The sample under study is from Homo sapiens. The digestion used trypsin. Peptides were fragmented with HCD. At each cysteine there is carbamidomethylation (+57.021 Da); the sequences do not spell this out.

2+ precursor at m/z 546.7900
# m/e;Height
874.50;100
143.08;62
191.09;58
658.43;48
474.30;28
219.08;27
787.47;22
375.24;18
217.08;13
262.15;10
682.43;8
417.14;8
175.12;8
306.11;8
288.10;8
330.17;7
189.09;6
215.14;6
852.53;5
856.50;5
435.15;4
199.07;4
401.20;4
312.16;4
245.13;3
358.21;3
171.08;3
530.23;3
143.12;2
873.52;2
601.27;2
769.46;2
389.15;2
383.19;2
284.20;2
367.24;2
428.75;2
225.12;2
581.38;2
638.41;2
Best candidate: SMSQ[Deamidated]LAVLSR
Match confidence: 0.99
Chemical formula: C45H81N13O16S
Theoretical neutral mass: 1091.5645 Da
Precursor mass error: +0.9 ppm
Explained intensity: 80%
Protein: Ubiquitin carboxyl-terminal hydrolase 47 (USP47, Q96K76)
Protein's organism: Homo sapiens
Residues whose order the peaks leave open: S1-M2, L5-A6
Labelled peaks:
| m/z | ion |
|---|---|
| 175.12 | y1 |
| 189.09 | int SQ[Deamidated]-CO |
| 191.09 | a2 |
| 199.07 | int SQ[Deamidated]-H2O |
| 217.08 | int SQ[Deamidated] |
| 219.08 | b2 |
| 245.13 | y2-NH3 |
| 262.15 | y2 |
| 284.20 | int LAV |
| 288.10 | b3-H2O |
| 306.11 | b3 |
| 312.16 | int SQ[Deamidated]L-H2O |
| 330.17 | int SQ[Deamidated]L |
| 358.21 | y3-NH3 |
| 375.24 | y3 |
| 401.20 | int SQ[Deamidated]LA |
| 417.14 | b4-H2O |
| 428.75 | y8-H2O++ |
| 435.15 | b4 |
| 474.30 | y4 |
| 530.23 | b5-H2O |
| 601.27 | b6-H2O |
| 658.43 | y6 |
| 769.46 | y7-H2O |
| 787.47 | y7 |
| 856.50 | y8-H2O |
| 874.50 | y8 |